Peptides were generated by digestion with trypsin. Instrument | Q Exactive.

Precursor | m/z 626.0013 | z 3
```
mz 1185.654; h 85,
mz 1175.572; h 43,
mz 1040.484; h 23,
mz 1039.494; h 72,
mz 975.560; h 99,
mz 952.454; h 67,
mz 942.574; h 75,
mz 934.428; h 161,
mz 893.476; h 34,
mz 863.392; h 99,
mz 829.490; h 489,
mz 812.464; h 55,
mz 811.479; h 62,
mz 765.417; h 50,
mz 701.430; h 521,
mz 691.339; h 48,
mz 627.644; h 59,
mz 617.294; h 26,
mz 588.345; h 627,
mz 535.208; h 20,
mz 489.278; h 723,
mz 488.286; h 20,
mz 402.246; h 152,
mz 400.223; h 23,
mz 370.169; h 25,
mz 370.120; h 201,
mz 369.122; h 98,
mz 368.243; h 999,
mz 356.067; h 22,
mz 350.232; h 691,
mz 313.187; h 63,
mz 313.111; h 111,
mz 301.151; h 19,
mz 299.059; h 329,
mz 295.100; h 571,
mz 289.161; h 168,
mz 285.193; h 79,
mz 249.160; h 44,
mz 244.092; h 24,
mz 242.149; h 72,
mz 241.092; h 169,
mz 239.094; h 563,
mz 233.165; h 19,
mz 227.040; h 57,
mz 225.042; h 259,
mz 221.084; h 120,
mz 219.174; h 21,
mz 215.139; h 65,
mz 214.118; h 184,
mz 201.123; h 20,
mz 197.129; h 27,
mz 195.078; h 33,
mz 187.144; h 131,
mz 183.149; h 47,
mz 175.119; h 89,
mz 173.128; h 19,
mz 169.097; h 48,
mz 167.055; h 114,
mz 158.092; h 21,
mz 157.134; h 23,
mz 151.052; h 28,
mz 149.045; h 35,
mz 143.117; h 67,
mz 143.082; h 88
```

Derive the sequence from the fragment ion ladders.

The precursor m/z of 626.0013 at charge 3+ translates to a neutral mass of 1874.982 Da.

Beginning at water plus a proton (19.018), read the y ions from the C-terminus:
y1 175.119: +156.101 = R
y ion 289.161: +114.042 = perhaps N, or G + G
y ion 402.246: +113.085 = L/I
y ion 489.278: +87.032 = S
y ion 588.345: +99.067 = V
y ion 701.430: +113.085 = L/I
y ion 829.490: +128.060 = Q
y ion 942.574: +113.084 = L/I
y ion 1185.654: +243.080 = a gap that may be D + Q, or E + N (this step gives no order)
From the last y ion up to MH+: 690.34 = a gap (residues unknown)

Start at 1.007 (a proton) and follow the b series from the N-terminus:
b2 143.082: +142.075 = perhaps A + A
b3 214.118: +71.036 = A
b4 313.187: +99.069 = V
b5 400.223: +87.036 = S
b ion 691.339: +291.116 = a gap that may be Q + Y (this step gives no order)
b ion 863.392: +172.053 = a gap that may be D + G (this step gives no order)
b ion 934.428: +71.036 = A
b ion 1175.572: +241.144 = a gap that may be L/I + Q (this step gives no order)

That gives [gap 142.075]AVS[gap 291.116][gap 172.053]ALQLVSL[gap 114.042]R; these steps do not settle the rest. L = Leu or Ile.

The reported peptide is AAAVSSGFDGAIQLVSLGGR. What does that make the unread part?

142.075 Da is AA, whose residues add up to 142.074.
291.116 Da is SGF, whose residues add up to 291.122.
172.053 Da is DG, whose residues add up to 172.048.
114.042 Da is GG, whose residues add up to 114.043.
Its calculated mass is 1874.985 Da, and the precursor gives 1874.982.

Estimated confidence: 0.99
Fragment ions: y1 at 175.119, y3 at 289.161, y4 at 402.246, y5 at 489.278, y6 at 588.345, y7 at 701.430, y8 at 829.490, y9 at 942.574, y12 at 1185.654, b2 at 143.082, b3 at 214.118, b4 at 313.187, b5 at 400.223, b8 at 691.339, b10 at 863.392, b11 at 934.428, b13 at 1175.572, y1-NH3 at 158.092, y8-H2O at 811.479, y8-NH3 at 812.464, a4 at 285.193, int. SL-CO at 173.128, int. SL at 201.123, int. IQ at 242.149, int. DGA at 244.092